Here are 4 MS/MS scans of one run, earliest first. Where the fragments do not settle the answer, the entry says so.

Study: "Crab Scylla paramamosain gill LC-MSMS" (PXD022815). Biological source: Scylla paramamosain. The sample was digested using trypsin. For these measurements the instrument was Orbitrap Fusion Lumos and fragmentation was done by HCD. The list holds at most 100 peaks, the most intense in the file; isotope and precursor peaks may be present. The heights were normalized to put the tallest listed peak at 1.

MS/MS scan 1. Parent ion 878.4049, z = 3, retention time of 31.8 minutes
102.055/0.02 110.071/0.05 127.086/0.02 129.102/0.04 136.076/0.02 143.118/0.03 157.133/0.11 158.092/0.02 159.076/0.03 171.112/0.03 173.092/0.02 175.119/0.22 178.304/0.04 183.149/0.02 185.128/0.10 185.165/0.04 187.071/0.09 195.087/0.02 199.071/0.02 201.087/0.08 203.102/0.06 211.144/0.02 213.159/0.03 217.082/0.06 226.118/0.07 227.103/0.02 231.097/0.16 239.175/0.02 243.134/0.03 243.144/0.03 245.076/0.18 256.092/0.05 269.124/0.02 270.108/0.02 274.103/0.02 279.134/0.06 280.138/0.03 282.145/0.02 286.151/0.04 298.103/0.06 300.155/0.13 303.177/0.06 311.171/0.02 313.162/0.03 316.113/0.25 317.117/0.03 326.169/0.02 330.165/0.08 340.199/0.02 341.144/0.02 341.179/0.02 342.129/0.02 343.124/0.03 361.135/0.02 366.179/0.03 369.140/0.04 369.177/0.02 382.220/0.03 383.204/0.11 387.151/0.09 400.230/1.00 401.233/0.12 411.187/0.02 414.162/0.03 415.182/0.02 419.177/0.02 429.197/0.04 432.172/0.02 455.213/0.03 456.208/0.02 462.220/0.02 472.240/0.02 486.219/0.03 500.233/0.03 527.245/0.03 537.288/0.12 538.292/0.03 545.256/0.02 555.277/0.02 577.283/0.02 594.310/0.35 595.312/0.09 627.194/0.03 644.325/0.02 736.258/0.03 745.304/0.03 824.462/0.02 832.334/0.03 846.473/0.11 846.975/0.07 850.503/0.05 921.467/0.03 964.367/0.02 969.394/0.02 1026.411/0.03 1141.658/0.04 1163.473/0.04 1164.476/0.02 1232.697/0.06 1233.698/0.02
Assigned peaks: y1 +R 175.119 | y2 +Q 303.177 | y3 +P 400.230 | y4 +H 537.288 | y5 +G 594.310 | y6 +C(+47.98) 745.304 | y7 +S 832.334 | y8 +H 969.394 | y9 +G 1026.411 | y10 +H 1163.473 | b2 +LA 185.128 | b3 +D 300.155 | b4 +E 429.197 | b5 +A 500.233 | y1-17 158.092 | y2-17 286.151 | y3-18 382.220 | y3-17 383.204 | y5-17 577.283 | b3-18 282.145 | b4-18 411.187 | a2 157.133 | a5 472.240 | int AV-28 143.118 | int AS 159.076 | int AV 171.112 | int EA-28 173.092 | int LV-28 185.165 | int AD 187.071 | int HG 195.087 | int SE-18 199.071 | int EA 201.087 | int LV 213.159 | int SE 217.082 | int PQ 226.118 | int EL 243.134 | int DE 245.076 | int GSE-18 256.092 | int GSE 274.103 | int ADE-18 298.103 | int ADE 316.113 | int SEL 330.165 | int SGSE 361.135 | int LDH 366.179 | int ADEA 387.151 | int DEAV 415.182 | int HGHS 419.177 | immonium E 102.055 | immonium H 110.071 | int ADE isotope 317.117 | y3 isotope 401.233 | y4 isotope 538.292 | y5 isotope 595.312 | y10 isotope 1164.476
Match: LADEAVASGSELVLDHGHSC(+47.98)GHPQR
Certainty: 90%
Modified residues: trioxidation on C20
Formula: C107H169N35O41S
Precursor error: -0.3 ppm
Precursor neutral mass: 2632.193 Da

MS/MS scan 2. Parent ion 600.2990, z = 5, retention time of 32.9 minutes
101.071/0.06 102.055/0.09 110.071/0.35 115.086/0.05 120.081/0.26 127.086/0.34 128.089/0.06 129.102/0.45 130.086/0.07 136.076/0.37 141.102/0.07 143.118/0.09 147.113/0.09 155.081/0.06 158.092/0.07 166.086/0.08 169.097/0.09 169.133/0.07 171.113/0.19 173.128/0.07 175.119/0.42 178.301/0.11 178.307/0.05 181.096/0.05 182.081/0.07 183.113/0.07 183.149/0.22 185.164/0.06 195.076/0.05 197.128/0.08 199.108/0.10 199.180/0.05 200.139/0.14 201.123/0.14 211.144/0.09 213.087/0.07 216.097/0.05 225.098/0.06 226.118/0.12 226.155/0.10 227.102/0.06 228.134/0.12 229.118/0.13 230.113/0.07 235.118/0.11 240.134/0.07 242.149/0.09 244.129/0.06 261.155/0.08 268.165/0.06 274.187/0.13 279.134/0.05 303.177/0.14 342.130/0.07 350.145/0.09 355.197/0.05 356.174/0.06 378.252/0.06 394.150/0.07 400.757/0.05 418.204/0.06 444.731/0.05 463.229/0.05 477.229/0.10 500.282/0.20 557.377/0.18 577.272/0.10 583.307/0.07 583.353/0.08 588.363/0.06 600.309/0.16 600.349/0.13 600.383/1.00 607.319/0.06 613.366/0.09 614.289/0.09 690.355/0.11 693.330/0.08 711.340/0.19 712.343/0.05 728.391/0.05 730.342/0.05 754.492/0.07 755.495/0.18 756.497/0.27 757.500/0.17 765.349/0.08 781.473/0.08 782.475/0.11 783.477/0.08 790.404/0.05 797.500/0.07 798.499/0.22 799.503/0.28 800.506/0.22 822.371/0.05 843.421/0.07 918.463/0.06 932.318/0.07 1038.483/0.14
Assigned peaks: y1 +K 147.113 | y2 +N 261.155 | y4 +SE 477.229 | y5 +H 614.289 | y6 +P 711.340 | y6^2 356.174 | y9 +PTE 1038.483 | b2 +TP 199.108 | b8^2 444.731 | y1-18 129.102 | y1-17 130.086 | y2-17 244.129 | y4-18^2 230.113 | y6-18 693.330 | y7-18 822.371 | b2-18 181.096 | a2 171.113 | immonium E 102.055 | immonium H 110.071 | y6 isotope 712.343
Match: TPLPDHINIVEPKEEVM(+15.99)PTEPHSENK isolated at M+1
Certainty: 90%
Modified residues: oxidation on M17
Formula: C130H206N34O45S
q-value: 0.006
Precursor neutral mass: 2996.459 Da (M+1 peak)

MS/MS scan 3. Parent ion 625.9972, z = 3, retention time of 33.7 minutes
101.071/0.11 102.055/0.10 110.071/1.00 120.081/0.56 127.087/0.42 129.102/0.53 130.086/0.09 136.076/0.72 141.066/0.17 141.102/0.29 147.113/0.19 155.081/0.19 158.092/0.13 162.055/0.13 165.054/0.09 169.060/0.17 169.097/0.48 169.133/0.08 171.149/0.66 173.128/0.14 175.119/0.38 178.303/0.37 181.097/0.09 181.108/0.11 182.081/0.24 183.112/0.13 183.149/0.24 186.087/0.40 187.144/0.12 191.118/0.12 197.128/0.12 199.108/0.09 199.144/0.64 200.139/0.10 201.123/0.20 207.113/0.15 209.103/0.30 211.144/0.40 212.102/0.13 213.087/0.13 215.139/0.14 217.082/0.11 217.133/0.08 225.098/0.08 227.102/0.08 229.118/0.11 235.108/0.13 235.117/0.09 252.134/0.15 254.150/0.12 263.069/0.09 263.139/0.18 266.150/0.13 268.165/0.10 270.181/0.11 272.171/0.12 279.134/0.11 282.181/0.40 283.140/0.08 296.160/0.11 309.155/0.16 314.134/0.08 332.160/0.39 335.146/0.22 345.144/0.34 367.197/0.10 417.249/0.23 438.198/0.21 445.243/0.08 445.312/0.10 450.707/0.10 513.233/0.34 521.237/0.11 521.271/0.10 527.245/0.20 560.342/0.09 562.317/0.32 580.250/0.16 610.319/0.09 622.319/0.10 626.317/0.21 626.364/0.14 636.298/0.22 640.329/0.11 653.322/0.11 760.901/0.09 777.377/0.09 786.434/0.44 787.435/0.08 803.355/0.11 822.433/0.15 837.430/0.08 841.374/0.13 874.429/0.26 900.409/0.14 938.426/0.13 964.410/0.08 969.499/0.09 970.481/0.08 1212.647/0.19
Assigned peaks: y1 +K 147.113 | y4 +GKL 445.312 | y5 +D 560.342 | y7 +PE 786.434 | y11 1212.647 | y14^2 +PPN 760.901 | b2 +AN 186.087 | y1-18 129.102 | y1-17 130.086 | b2-17 169.060 | a2 158.092 | immonium E 102.055 | y7 isotope 787.435
Match: ANLGPPNPDTLPEDGKLK
Certainty: 90%
Modified residues: none
Formula: C82H134N22O28
Precursor error: -2.1 ppm
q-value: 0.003
Precursor neutral mass: 1874.970 Da

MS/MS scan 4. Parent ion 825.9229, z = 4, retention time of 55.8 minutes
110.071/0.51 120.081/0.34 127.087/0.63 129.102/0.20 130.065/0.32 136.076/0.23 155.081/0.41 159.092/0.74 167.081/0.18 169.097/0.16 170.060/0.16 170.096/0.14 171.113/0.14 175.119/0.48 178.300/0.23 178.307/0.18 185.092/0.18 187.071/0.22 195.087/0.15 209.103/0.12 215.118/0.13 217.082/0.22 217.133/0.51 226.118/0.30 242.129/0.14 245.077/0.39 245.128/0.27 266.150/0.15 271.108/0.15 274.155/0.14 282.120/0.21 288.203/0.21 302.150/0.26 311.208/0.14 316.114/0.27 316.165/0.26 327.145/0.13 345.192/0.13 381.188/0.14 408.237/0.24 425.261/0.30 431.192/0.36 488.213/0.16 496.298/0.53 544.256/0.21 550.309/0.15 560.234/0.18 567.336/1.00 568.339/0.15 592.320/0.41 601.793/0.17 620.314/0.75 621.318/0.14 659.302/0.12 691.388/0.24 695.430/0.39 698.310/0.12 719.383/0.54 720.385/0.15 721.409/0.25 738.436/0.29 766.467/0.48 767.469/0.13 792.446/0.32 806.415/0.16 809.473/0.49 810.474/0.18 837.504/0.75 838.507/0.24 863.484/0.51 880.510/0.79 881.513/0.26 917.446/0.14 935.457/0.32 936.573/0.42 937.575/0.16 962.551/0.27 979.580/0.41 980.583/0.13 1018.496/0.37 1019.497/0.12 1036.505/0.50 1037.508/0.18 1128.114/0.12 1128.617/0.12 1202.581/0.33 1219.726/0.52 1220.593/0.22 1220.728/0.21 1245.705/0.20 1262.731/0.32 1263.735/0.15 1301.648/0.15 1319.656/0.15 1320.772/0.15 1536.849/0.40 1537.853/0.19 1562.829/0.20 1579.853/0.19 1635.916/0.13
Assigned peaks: none made
Match: unidentified
Precursor neutral mass: 3299.662 Da